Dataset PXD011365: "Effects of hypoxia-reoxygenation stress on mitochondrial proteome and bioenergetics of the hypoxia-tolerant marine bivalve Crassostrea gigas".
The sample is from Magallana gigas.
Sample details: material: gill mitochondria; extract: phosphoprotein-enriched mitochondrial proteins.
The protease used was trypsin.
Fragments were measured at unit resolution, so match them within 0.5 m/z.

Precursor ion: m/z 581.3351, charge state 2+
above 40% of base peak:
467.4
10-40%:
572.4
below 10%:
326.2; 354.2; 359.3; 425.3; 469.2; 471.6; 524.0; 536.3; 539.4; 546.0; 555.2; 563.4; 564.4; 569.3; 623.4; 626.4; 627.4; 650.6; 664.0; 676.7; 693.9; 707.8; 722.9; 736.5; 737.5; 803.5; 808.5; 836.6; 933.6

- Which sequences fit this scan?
  DLPPLPGIPSR - 99%

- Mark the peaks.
  359.3 [y3], 626.4 [y6], 836.6 [y8], 467.4 [y9(2+)], 524.0 [y10(2+)], 536.3 [b5], 803.5 [b8], 572.4 [p-H2O(2+)], 627.4 [y6 M+1]